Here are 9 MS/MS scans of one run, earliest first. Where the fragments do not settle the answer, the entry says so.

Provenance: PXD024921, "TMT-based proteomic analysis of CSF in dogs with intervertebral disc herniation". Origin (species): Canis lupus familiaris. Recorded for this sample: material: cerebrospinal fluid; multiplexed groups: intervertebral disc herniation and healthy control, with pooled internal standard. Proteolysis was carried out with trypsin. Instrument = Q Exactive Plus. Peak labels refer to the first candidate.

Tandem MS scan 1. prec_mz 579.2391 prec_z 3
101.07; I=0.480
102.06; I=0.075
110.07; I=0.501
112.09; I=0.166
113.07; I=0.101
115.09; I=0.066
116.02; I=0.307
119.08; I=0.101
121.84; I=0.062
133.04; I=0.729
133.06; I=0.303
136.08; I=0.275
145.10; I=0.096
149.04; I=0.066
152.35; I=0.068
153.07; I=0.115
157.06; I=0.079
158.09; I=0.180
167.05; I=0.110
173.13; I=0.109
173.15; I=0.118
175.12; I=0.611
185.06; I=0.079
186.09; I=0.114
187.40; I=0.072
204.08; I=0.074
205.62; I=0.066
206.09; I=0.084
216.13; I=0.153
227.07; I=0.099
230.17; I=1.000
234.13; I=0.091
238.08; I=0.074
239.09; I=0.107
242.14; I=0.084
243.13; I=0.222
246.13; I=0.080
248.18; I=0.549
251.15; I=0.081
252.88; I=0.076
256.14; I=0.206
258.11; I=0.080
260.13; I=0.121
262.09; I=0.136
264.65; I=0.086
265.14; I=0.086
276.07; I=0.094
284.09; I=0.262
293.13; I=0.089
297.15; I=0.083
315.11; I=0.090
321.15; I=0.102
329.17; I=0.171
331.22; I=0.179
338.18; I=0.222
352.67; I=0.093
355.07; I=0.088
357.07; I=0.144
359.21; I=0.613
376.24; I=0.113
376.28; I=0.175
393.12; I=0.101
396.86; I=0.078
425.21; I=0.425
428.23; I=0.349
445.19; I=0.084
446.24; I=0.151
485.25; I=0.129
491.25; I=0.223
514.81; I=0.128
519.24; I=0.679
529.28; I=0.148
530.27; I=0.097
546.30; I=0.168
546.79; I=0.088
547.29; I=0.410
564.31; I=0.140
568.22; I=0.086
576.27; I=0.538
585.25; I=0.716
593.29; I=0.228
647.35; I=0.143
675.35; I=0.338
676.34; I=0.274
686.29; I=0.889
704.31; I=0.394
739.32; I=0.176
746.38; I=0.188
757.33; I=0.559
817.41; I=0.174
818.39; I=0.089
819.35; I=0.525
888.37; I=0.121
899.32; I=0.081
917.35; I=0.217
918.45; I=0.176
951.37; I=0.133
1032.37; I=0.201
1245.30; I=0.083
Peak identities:
| m/z | ion |
|---|---|
| 230.17 | cleaved tag |
| 686.29 | y5+ |
| 133.04 | imm(C(cam)) |
| 585.25 | y4+ |
| 519.24 | b2+ |
| 359.21 | b1+ |
| 175.12 | y1+ |
| 757.33 | y6+ |
| 576.27 | b3+ |
| 819.35 | b5+ |
| 101.07 | imm(Q) |
| 425.21 | y3+ |
| 704.31 | b4+ |
| 136.08 | imm(Y) |
| 491.25 | a2+ |
| 338.18 | y2+ |
| 917.35 | y7+ |
| 1032.37 | y8+ |
| 158.09 | y1-NH3+ |
| 331.22 | a1+ |
| 739.32 | y6-H2O+ |
| 112.09 | imm(R-NH3) |
| 321.15 | y2-NH3+ |
| 293.13 | y4++ |
| 568.22 | y4-NH3+ |
| 102.06 | imm(E) |
Best match: (tmt)-EC(cam)GQDC(cam)ATC(cam)SYR - 99%
Mass error: -0.5 ppm
Share of listed intensity explained: 50%
Specificity: one end was not made by the enzyme
Order not shown by the fragments: none

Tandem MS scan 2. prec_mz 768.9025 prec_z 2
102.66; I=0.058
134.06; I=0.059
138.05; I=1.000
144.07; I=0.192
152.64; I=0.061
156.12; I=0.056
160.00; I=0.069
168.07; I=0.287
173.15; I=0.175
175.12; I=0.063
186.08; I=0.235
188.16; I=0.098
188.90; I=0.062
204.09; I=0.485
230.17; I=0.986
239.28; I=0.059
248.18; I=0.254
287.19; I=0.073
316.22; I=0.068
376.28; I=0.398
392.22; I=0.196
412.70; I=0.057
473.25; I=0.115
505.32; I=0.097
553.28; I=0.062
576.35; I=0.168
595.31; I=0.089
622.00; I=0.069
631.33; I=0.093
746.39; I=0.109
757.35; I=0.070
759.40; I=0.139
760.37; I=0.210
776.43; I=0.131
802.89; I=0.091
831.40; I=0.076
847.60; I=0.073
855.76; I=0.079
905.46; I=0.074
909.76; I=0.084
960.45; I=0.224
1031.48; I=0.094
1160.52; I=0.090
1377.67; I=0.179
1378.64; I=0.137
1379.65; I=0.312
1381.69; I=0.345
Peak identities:
| m/z | ion |
|---|---|
| 230.17 | cleaved tag |
| 376.28 | y1+ |
| 960.45 | b8+ |
| 760.37 | b6+ |
| 576.35 | y3+ |
| 759.40 | precursor-H2O++ |
| 776.43 | y5+ |
| 473.25 | b3+ |
| 505.32 | y2+ |
| 1031.48 | b9+ |
| 631.33 | b5+ |
| 1160.52 | b10+ |
| 831.40 | b7+ |
| 905.46 | y6+ |
| 287.19 | b1+ |
| 316.22 | a2+ |
Best match: (tmt)-GGEGTEAEAEK(tmt) picked at isotope +1 - 99%
Share of listed intensity explained: 37%
Source protein: Metallothionein (MT-III, A0A8C0M654)
Position in protein: 53-63
Order not shown by the fragments: G2-E3, G4-T5

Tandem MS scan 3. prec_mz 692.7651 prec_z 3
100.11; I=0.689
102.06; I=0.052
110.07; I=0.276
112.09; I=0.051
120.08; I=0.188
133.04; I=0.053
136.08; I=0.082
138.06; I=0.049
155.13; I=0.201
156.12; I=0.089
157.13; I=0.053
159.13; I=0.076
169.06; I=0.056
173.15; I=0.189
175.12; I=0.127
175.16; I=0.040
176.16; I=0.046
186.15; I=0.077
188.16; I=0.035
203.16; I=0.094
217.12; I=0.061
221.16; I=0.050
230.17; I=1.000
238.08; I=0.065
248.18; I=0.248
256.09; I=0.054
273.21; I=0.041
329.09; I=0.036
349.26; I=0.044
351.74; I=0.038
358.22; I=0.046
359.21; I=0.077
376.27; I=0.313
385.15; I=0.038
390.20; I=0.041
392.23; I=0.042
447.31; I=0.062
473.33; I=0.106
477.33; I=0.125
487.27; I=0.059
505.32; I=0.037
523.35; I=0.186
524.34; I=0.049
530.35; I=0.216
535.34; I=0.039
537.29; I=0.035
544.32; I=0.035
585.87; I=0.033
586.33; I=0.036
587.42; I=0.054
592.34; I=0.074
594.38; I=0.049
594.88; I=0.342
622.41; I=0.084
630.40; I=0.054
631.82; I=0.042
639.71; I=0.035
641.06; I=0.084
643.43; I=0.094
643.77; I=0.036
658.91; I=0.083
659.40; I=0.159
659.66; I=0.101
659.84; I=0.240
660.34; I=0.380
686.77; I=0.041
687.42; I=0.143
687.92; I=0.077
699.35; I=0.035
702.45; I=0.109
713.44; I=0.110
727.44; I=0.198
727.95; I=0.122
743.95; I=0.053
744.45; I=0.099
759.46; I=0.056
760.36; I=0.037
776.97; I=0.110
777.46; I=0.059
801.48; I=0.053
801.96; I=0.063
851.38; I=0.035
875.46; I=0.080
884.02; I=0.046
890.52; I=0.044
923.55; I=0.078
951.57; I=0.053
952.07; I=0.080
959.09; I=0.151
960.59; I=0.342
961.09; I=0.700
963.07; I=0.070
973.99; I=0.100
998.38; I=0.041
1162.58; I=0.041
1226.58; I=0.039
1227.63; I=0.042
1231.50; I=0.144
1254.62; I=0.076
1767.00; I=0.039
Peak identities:
| m/z | ion |
|---|---|
| 230.17 | cleaved tag |
| 594.88 | b4++ |
| 376.27 | y1+ |
| 110.07 | imm(H) |
| 530.35 | b3++ |
| 727.44 | b6++ |
| 120.08 | imm(F) |
| 523.35 | y2+ |
| 687.42 | y7++ |
| 776.97 | b7++ |
| 702.45 | b2+ |
| 622.41 | y3+ |
| 658.91 | b5++ |
| 759.46 | y4+ |
| 587.42 | b1+ |
| 102.06 | imm(E) |
| 686.77 | precursor-NH3+++ |
| 585.87 | b4-H2O++ |
Best match: (tmt)-K(tmt)DK(tmt)EQHVFK(tmt) picked at isotope +1 - 99%
Share of listed intensity explained: 31%
Source protein: Complement factor B (CFB, A0A8C0RS56)
Position in protein: 476-484
Order not shown by the fragments: none

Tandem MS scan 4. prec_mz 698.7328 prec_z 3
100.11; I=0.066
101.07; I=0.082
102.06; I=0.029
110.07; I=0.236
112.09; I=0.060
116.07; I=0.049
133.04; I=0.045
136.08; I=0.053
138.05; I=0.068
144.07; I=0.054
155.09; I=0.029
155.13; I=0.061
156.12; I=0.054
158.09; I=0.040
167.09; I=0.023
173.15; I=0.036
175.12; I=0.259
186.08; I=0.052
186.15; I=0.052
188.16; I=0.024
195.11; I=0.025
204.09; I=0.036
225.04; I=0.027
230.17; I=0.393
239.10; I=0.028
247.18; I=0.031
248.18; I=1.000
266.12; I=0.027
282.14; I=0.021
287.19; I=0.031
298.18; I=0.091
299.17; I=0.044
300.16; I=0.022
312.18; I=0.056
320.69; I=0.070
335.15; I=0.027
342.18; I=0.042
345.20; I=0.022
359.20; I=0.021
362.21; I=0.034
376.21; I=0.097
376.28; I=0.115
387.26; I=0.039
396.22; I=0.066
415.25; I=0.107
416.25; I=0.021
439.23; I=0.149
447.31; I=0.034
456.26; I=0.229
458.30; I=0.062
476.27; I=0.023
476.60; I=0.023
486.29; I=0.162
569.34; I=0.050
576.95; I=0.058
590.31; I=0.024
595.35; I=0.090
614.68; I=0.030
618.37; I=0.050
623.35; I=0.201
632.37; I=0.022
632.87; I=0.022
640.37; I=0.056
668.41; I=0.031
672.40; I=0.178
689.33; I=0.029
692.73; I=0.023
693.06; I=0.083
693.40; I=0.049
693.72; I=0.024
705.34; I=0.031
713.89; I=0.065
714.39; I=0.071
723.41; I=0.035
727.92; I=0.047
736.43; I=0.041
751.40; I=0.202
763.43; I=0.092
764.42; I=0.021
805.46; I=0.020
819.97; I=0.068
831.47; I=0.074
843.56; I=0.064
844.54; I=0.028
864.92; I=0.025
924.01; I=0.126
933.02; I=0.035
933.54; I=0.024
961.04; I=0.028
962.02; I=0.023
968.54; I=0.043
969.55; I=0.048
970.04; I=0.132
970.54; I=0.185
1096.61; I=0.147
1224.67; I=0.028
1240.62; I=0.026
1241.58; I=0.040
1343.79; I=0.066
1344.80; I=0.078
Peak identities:
| m/z | ion |
|---|---|
| 230.17 | cleaved tag |
| 175.12 | y1+ |
| 110.07 | imm(H) |
| 456.26 | y4+ |
| 439.23 | y4-NH3+ |
| 1096.61 | y10-H2O+ |
| 101.07 | imm(Q) |
| 831.47 | y7+ |
| 112.09 | imm(R-NH3) |
| 136.08 | imm(Y) |
| 569.34 | y5+ |
| 342.18 | y3-NH3+ |
| 158.09 | y1-NH3+ |
| 668.41 | y6+ |
| 1224.67 | y11-H2O+ |
| 359.20 | y3+ |
| 416.25 | y7++ |
Best match: (tmt)-ARGQAHQPSVYVLPPSR picked at isotope +2 - 60%; something unlisted - 40%

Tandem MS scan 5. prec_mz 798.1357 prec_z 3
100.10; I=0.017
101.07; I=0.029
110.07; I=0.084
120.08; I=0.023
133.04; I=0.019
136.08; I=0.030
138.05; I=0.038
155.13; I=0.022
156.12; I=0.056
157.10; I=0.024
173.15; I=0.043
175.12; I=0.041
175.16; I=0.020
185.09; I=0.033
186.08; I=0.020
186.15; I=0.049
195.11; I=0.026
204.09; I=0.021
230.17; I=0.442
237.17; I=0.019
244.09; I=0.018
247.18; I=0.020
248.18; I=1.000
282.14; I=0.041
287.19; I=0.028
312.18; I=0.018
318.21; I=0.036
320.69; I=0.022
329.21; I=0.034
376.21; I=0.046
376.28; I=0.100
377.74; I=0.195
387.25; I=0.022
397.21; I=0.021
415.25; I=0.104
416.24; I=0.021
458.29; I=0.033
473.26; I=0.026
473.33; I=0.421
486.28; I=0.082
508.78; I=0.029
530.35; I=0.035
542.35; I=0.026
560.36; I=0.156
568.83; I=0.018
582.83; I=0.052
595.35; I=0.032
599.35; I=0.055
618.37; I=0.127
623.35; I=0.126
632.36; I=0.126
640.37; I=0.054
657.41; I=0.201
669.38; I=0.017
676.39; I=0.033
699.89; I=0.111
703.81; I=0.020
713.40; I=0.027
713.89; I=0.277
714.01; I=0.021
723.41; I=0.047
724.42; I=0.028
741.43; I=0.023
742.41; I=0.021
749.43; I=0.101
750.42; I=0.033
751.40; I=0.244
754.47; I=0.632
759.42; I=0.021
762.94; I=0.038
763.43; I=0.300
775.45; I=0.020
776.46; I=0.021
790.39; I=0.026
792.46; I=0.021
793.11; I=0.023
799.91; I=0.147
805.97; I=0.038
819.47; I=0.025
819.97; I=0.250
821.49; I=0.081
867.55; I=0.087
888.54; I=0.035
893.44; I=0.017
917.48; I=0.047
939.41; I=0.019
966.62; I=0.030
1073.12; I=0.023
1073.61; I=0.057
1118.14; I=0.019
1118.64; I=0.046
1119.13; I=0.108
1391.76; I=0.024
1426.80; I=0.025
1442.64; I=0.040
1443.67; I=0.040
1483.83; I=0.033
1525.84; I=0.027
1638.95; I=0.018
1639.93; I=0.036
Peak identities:
| m/z | ion |
|---|---|
| 754.47 | y5+ |
| 230.17 | cleaved tag |
| 473.33 | y2+ |
| 657.41 | y4+ |
| 377.74 | y5++ |
| 560.36 | y3+ |
| 376.28 | y1+ |
| 867.55 | y6+ |
| 110.07 | imm(H) |
| 282.14 | internal PPS |
| 329.21 | y4++ |
| 966.62 | y7+ |
| 136.08 | imm(Y) |
| 101.07 | imm(Q) |
| 542.35 | y3-H2O+ |
| 237.17 | y2++ |
Best match: (tmt)-ARGQAHQPSVYVLPPSPK(tmt) picked at isotope +2 - 75%; something unlisted - 25%

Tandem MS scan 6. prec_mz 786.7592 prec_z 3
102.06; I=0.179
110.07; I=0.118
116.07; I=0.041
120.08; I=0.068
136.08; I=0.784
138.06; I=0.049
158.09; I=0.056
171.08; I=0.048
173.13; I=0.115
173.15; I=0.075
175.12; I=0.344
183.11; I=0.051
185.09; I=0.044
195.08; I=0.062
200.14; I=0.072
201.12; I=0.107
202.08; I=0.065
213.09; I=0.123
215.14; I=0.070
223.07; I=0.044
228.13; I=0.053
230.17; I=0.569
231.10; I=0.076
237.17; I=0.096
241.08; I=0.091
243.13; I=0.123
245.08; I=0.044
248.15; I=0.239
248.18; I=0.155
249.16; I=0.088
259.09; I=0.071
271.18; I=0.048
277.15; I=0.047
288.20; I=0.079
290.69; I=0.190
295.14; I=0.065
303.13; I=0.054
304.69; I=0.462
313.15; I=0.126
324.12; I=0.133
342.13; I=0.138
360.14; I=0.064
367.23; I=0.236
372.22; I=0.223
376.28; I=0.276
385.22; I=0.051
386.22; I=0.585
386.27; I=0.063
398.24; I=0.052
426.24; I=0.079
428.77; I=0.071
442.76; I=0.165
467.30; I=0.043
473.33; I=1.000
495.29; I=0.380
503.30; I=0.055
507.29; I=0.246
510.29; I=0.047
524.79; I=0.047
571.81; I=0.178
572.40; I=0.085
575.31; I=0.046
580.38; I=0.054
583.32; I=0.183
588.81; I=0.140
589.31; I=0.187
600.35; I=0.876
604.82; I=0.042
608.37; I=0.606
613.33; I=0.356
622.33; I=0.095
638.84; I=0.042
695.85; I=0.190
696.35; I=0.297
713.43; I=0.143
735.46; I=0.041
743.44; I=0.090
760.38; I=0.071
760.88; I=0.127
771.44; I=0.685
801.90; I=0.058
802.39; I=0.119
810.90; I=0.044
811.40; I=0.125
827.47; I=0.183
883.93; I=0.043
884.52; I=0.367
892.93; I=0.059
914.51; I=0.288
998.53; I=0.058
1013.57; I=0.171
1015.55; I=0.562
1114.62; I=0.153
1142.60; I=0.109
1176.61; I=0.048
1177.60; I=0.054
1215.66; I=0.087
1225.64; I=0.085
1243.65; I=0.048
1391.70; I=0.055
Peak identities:
| m/z | ion |
|---|---|
| 600.35 | y5+ |
| 136.08 | imm(Y) |
| 771.44 | b4+ |
| 608.37 | b3+ |
| 386.22 | b4++ |
| 230.17 | cleaved tag |
| 1015.55 | y9+ |
| 304.69 | b3++ |
| 495.29 | b2+ |
| 884.52 | b5+ |
| 613.33 | b8-H2O++ |
| 175.12 | y1+ |
| 914.51 | y8+ |
| 507.29 | b6++ |
| 248.15 | b2++ |
| 367.23 | b1+ |
| 583.32 | y5-NH3+ |
| 827.47 | y7+ |
| 102.06 | imm(E) |
| 571.81 | b7++ |
| 1013.57 | b6+ |
| 442.76 | b5++ |
| 1114.62 | y10+ |
| 713.43 | y6+ |
| 342.13 | internal EET-H2O |
| 313.15 | internal PTN |
| 243.13 | internal IE |
| 213.09 | internal ET-H2O |
| 110.07 | imm(H) |
| 173.13 | internal TV-CO |
| 1142.60 | b7+ |
| 201.12 | internal TV |
| 622.33 | b8++ |
| 241.08 | internal EE-H2O |
| 743.44 | a4+ |
| 249.16 | internal LY-CO |
| 1215.66 | y11+ |
| 1225.64 | b8-H2O+ |
| 426.24 | internal NIPT |
| 288.20 | y2+ |
| 231.10 | internal ET |
| 200.14 | internal NI-CO |
| 259.09 | internal EE |
| 215.14 | internal IE-CO |
| 295.14 | internal PTN-H2O |
| 202.08 | internal SN |
| 360.14 | internal EET |
| 998.53 | y9-NH3+ |
| 158.09 | y1-NH3+ |
| 503.30 | y4+ |
| 580.38 | a3+ |
| 303.13 | internal TSN |
| 228.13 | internal NI |
| 183.11 | internal TV-H2O |
| 385.22 | y3-NH3+ |
| 271.18 | y2-NH3+ |
| 1243.65 | b8+ |
| 277.15 | internal LY |
| 467.30 | a2+ |
Best match: (tmt)-HQLYIEETVTSNIPTNLR picked at isotope +1 - 99%
Share of listed intensity explained: 71%
Order not shown by the fragments: T15-N16

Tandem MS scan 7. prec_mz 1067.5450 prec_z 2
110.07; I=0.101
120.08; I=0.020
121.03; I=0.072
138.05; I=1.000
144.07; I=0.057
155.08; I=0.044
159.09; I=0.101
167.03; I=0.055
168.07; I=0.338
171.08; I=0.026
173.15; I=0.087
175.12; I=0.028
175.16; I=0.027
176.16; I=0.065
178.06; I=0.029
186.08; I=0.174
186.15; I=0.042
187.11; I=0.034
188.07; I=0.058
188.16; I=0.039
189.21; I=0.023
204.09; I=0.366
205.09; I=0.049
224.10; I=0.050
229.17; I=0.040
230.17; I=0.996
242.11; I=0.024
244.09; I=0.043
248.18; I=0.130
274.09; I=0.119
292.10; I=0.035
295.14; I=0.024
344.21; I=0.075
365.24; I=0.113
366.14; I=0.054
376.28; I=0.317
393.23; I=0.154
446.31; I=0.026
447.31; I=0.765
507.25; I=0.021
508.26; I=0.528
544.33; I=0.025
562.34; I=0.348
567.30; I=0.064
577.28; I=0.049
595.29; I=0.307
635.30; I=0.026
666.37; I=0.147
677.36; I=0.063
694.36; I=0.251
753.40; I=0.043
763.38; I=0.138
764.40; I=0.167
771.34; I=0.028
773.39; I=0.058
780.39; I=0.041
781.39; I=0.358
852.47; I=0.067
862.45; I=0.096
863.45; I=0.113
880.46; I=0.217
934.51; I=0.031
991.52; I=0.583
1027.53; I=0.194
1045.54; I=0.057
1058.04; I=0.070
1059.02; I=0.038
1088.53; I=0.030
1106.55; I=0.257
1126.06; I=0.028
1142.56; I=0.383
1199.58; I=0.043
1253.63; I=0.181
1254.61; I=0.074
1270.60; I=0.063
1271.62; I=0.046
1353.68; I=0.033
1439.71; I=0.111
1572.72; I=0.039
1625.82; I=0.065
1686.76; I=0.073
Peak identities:
| m/z | ion |
|---|---|
| 230.17 | cleaved tag |
| 447.31 | y2+ |
| 991.52 | y8+ |
| 508.26 | b2+ |
| 1142.56 | b8+ |
| 781.39 | b5+ |
| 562.34 | y3+ |
| 376.28 | y1+ |
| 595.29 | b3+ |
| 1106.55 | y9+ |
| 694.36 | b4+ |
| 880.46 | b6+ |
| 1027.53 | b7+ |
| 1253.63 | y10+ |
| 764.40 | y5+ |
| 393.23 | b1+ |
| 666.37 | a4+ |
| 763.38 | b5-H2O+ |
| 365.24 | a1+ |
| 863.45 | y6+ |
| 1439.71 | y12+ |
| 862.45 | b6-H2O+ |
| 1686.76 | b14+ |
| 1058.04 | precursor-H2O++ |
| 852.47 | a6+ |
| 1625.82 | y14+ |
| 567.30 | a3+ |
| 677.36 | y4+ |
| 1270.60 | b10+ |
| 577.28 | b3-H2O+ |
| 244.09 | internal N(deam)GA |
| 1199.58 | b9+ |
| 753.40 | a5+ |
| 187.11 | internal SV |
| 934.51 | y7+ |
| 1088.53 | y9-H2O+ |
| 544.33 | y3-H2O+ |
| 120.08 | imm(F) |
Best match: (tmt)-YDSVSVFN(deam)GAVSDDAK(tmt) picked at isotope +1 - 90%
Share of listed intensity explained: 66%
Source protein: Procollagen C-endopeptidase enhancer (PCOLCE, A0A8C0YXT5)
Position in protein: 240-255
Order not shown by the fragments: none

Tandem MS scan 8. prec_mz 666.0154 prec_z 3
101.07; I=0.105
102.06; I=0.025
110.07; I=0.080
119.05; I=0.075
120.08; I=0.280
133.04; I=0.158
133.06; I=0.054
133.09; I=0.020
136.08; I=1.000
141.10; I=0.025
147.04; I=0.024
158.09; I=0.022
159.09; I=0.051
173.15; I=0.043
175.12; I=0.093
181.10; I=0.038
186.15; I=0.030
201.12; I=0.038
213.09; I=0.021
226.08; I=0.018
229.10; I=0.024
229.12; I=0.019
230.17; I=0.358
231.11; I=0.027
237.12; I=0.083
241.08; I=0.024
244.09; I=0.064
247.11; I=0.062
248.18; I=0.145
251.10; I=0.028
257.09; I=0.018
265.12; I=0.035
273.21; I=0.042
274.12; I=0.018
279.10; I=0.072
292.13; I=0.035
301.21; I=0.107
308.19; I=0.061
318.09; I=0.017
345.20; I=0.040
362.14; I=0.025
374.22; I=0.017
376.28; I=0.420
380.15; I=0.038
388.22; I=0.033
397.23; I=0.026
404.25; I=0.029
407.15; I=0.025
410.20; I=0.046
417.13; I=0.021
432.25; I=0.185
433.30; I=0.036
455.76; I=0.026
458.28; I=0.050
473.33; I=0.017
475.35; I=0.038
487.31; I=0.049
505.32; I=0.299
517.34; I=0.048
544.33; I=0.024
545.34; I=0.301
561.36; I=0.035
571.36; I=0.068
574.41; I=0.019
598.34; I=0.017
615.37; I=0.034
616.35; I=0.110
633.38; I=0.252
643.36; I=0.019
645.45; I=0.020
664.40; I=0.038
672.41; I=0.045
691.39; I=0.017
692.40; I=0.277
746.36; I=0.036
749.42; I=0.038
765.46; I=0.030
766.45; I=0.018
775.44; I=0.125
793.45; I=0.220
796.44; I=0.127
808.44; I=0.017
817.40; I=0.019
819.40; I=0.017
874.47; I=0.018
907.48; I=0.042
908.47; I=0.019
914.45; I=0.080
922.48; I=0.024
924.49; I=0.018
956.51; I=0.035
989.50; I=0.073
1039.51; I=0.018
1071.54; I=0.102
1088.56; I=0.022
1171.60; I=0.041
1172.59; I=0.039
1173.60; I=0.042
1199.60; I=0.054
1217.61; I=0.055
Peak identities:
| m/z | ion |
|---|---|
| 136.08 | imm(Y) |
| 376.28 | y1+ |
| 230.17 | cleaved tag |
| 545.34 | b3+ |
| 505.32 | y2+ |
| 120.08 | imm(F) |
| 692.40 | b4+ |
| 633.38 | y3+ |
| 793.45 | b5+ |
| 432.25 | b2+ |
| 796.44 | y4+ |
| 775.44 | b5-H2O+ |
| 616.35 | y3-NH3+ |
| 301.21 | b1+ |
| 101.07 | imm(Q) |
| 1071.54 | b7+ |
| 237.12 | internal TY-CO |
| 279.10 | internal YD |
| 244.09 | internal DQ |
| 247.11 | internal TY-H2O |
| 308.19 | y3-H2O++ |
| 1199.60 | b8+ |
| 487.31 | y2-H2O+ |
| 517.34 | a3+ |
| 273.21 | a1+ |
| 907.48 | y5-NH3+ |
| 1171.60 | a8+ |
| 664.40 | a4+ |
| 380.15 | internal TYD |
| 292.13 | internal QY |
| 956.51 | b6+ |
| 265.12 | internal TY |
| 615.37 | y3-H2O+ |
| 765.46 | a5+ |
| 404.25 | a2+ |
| 251.10 | internal YD-CO |
| 407.15 | internal YDQ |
| 102.06 | imm(E) |
| 362.14 | internal TYD-H2O |
Best match: (tmt)-AMLFTYDQYQEK(tmt) picked at isotope +1 - 99%
Share of listed intensity explained: 70%
Order not shown by the fragments: none

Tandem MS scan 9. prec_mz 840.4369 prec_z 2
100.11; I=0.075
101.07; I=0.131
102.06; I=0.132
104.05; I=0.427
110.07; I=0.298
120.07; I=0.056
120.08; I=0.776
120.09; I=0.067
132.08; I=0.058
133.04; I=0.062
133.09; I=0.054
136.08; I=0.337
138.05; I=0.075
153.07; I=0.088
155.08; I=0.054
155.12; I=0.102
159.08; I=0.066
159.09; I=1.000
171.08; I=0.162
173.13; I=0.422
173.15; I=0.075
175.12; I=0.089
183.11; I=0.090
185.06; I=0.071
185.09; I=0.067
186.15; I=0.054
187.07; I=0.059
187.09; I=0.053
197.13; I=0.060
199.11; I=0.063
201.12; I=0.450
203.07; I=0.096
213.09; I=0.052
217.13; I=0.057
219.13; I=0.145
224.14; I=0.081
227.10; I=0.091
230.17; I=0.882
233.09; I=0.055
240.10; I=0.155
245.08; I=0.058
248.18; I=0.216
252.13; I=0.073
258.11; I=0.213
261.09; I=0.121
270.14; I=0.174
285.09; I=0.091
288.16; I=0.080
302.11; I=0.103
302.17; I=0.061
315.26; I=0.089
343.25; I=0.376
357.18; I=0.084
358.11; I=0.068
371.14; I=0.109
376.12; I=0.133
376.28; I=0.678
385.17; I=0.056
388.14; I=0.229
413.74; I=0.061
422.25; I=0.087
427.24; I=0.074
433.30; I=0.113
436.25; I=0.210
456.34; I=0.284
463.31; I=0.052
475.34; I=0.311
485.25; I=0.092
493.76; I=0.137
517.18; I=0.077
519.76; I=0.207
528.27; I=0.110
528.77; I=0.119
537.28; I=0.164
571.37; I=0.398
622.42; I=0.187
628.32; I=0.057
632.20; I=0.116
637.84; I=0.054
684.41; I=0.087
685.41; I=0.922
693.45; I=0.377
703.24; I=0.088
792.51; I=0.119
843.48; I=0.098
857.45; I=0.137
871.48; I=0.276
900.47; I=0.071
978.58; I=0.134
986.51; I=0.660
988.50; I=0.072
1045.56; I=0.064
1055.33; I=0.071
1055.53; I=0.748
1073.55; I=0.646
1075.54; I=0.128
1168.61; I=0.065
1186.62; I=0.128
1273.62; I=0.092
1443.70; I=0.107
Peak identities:
| m/z | ion |
|---|---|
| 159.09 | imm(W) |
| 685.41 | b4+ |
| 230.17 | cleaved tag |
| 1055.53 | b7-H2O+ |
| 986.51 | b6+ |
| 1073.55 | b7+ |
| 201.12 | y2-H2O+ |
| 571.37 | b3+ |
| 343.25 | b1+ |
| 456.34 | b2+ |
| 871.48 | b5+ |
| 270.14 | internal SLS-H2O |
| 219.13 | y2+ |
| 102.06 | y1-H2O+ |
| 1186.62 | b8+ |
| 843.48 | a5+ |
| 315.26 | a1+ |
| 288.16 | internal SLS |
| 1168.61 | b8-H2O+ |
| 302.17 | y3-H2O+ |
| 120.07 | y1+ |
Best match: (tmt)-LLDNWDSLSSTVT - 99%
Mass error: -1.4 ppm
Share of listed intensity explained: 42%
Source protein: Apolipoprotein A-I (APOA1, P02648)
Position in protein: 69-81
Specificity: one end was not made by the enzyme
Order not shown by the fragments: S9-T11